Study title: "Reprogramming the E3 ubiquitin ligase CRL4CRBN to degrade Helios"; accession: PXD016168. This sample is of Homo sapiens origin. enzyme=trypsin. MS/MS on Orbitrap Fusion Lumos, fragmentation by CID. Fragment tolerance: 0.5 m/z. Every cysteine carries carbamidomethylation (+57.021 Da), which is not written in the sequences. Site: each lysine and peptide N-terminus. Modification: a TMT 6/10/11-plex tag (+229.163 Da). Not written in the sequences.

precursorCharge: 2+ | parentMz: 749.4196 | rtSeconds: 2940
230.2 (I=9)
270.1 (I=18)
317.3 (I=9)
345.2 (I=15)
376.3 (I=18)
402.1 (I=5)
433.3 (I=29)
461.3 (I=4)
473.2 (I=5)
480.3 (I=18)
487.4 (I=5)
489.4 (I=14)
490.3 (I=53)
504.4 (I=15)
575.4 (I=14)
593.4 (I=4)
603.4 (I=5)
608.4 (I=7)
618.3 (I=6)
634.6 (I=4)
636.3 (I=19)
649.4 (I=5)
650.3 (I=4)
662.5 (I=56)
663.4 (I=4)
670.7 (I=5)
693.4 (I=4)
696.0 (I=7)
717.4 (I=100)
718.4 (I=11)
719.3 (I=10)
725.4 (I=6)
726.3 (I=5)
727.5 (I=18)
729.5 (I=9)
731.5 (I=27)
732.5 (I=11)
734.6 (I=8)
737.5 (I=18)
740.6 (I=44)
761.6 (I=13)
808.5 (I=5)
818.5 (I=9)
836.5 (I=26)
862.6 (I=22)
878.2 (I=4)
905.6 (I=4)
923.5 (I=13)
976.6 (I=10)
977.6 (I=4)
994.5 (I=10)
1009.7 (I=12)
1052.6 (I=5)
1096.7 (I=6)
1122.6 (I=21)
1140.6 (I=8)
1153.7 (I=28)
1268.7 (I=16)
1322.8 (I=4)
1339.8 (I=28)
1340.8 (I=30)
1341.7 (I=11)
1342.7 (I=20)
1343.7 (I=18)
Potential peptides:
1. DGSFTVSAQK - high, 99%
Modifications: only the fixed ones | Elemental formula: C60[13C]8H110N14[15N]2O21 | Precursor mass error: +0.4 ppm | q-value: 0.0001 | Protein: Calcium uptake protein 2, mitochondrial (MICU2, Q8IYU8) | Species: Homo sapiens
Peak labels: a1 = 317.3, b1 = 345.2, y1 = 376.3, b2 = 402.1, a3 = 461.3, y2-NH3 = 487.4, b3 = 489.4, y2 = 504.4, y3 = 575.4, a4 = 608.4, b4-H2O = 618.3, b4 = 636.3, y4 = 662.5, y4 iso1 = 663.4, b5 = 737.5, precursor-H2O++ = 740.6, y5 = 761.6, a6 = 808.5, b6-H2O = 818.5, b6 = 836.5, y6 = 862.6, b7-H2O = 905.6, b7 = 923.5, b8-H2O = 976.6, b8 = 994.5, y7 = 1009.7, y8 = 1096.7, b9 = 1122.6, y9 = 1153.7